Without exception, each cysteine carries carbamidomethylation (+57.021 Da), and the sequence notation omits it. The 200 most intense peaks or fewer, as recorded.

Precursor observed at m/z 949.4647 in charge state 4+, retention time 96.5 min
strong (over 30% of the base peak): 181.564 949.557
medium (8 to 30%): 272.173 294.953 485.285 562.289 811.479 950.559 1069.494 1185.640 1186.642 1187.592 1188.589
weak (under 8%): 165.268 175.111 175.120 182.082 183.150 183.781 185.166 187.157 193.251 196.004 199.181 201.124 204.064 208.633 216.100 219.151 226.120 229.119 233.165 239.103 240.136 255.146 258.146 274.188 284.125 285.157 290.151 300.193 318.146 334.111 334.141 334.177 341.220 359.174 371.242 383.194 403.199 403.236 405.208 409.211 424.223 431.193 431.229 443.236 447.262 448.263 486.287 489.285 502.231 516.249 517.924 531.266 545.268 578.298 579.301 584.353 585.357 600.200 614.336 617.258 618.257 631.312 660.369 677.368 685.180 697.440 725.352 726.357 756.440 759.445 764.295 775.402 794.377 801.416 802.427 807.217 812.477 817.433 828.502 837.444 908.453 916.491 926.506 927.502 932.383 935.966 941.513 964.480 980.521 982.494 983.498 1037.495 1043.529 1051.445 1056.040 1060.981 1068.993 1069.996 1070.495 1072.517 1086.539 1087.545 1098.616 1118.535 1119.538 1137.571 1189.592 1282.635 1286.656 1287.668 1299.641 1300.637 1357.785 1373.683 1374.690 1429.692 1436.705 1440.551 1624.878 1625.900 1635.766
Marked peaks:
- 175.120: y1
- 201.124: a2
- 229.119: b2
- 255.146: y2-NH3
- 272.173: y2
- 284.125: internal PAD
- 318.146: internal PGY
- 334.141: internal ADF
- 334.177: internal GYI
- 371.242: y3
- 383.194: internal VPAD
- 424.223: internal YIF
- 431.193: internal PADF
- 431.229: internal PGYI
- 447.262: internal IYK(ac)
- 448.263: internal IYK(ac) isotope
- 485.285: y4
- 486.287: y4 isotope
- 502.231: internal PADFA
- 531.266: b8-H2O 2+
- 545.268: b4-NH3
- 562.289: b4
- 578.298: internal PGYIF
- 579.301: internal PGYIF isotope
- 584.353: y5
- 585.357: y5 isotope
- 617.258: internal PADFAD
- 618.257: internal PADFAD isotope
- 677.368: internal PGYIFV
- 697.440: y6
- 725.352: b5
- 726.357: b5 isotope
- 794.377: b6-H2O
- 811.479: y7
- 812.477: y7 isotope
- 926.506: y8
- 927.502: y8 isotope
- 964.480: b7-H2O
- 982.494: b7
- 983.498: b7 isotope
- 1068.993: y19 2+
- 1069.494: y19 2+ isotope
- 1069.996: y19 2+ 2nd isotope
- 1070.495: y19 2+ 3rd isotope
- 1086.539: y9
- 1087.545: y9 isotope
- 1118.535: y20 2+
- 1187.592: y10
- 1188.589: y10 isotope
- 1189.592: y10 2nd isotope
- 1286.656: y11
- 1287.668: y11 isotope
- 1299.641: b10
- 1300.637: b10 isotope
- 1373.683: y12
- 1374.690: y12 isotope
- 1635.766: y14
Possible identities: {"DIYK(ac)YSK(ac)PGYIFVPADFADM(ox)SVTCDNLVNVPR": 0.90}
PTMs: acetylation on K4, acetylation on K7 and oxidation on M20
Monoisotopic mass: 3793.8008 Da
Error: +7.6 ppm
Intensity explained: 43%
Bond coverage: 20 of 31
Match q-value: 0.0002
Protein: Transaminated amino acid decarboxylase (ARO10, Q06408)
Residues: 194-225
Organism: Saccharomyces cerevisiae
Observed mass: 3793.830 Da
Stretches of unproven order: D1-I2, Y3-K4, S6-K7, P8-Y10, I11-F12, P14-A18, D19-M20

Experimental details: The sample material stems from Saccharomyces cerevisiae. Experimental condition: material: cells; medium: medium lacking leucine and uracil. The digest was prepared with trypsin. Spectra were acquired by HCD fragmentation; the instrument was Orbitrap Eclipse.